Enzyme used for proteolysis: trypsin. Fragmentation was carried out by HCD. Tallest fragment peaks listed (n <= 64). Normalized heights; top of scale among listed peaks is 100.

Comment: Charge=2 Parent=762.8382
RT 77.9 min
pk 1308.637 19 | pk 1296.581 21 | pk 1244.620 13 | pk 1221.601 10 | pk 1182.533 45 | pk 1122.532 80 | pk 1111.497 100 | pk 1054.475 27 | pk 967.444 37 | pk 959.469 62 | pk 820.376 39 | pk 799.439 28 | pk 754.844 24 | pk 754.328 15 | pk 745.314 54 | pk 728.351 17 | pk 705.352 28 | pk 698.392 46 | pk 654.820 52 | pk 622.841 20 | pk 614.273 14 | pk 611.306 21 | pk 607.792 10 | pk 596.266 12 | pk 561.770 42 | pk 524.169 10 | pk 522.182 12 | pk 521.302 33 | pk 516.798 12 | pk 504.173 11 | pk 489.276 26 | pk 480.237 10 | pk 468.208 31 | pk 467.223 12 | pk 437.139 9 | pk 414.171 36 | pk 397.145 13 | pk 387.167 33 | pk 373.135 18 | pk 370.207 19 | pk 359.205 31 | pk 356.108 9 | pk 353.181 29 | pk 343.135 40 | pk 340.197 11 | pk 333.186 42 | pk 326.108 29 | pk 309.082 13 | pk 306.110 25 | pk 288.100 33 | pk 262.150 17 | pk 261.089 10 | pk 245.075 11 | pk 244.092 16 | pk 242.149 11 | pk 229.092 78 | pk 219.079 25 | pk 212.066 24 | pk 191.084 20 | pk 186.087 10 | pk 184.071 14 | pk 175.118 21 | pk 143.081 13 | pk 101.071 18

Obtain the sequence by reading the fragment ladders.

The precursor, m/z 762.8382 with charge state 2+, has neutral mass 1523.662 Da.

Reading from the C-terminal end, the y series starts at water plus a proton (19.018):
y1 175.118: +156.100 = R
y2 262.150: +87.032 = S
y3 333.186: +71.036 = A
y 489.276: +156.090 = a gap that may be R, or G + V (this step gives no order)
y 705.352: +216.076 = a gap that may be D + T, or E + S (this step gives no order)
y 820.376: +115.024 = D
y 967.444: +147.068 = F
y 1054.475: +87.031 = S
y 1111.497: +57.022 = G
y 1182.533: +71.036 = A
y 1296.581: +114.048 = N
Mass difference, last y ion to MH+: 228.09 = a gap that may be M + P, or N + N (this step gives no order)

Here is the b series, read from the N-terminus and starting from a proton (1.007):
b2 229.092: +228.085 = a gap that may be M + P, or N + N (this step gives no order)
b3 343.135: +114.043 = N
b4 414.171: +71.036 = A

That gives <gap 228.085>NAGSFD<gap 216.076><gap 156.090>ASR; these steps do not settle the rest.

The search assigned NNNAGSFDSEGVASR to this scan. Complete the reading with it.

228.085 = NN (calculated 228.086)
216.076 = SE (calculated 216.075)
156.090 = GV (calculated 156.090)
The whole peptide comes to 1523.660 Da, against 1523.662 measured.

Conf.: 99%
Identified fragments: 175.118 (y1) | 212.066 (b2-NH3) | 229.092 (b2) | 262.150 (y2) | 326.108 (b3-NH3) | 333.186 (y3) | 343.135 (b3) | 353.181 (y7^2+) | 397.145 (b4-NH3) | 414.171 (b4) | 489.276 (y5) | 705.352 (y7) | 754.328 (precursor-NH3^2+) | 820.376 (y8) | 967.444 (y9) | 1054.475 (y10) | 1111.497 (y11) | 1182.533 (y12) | 1296.581 (y13)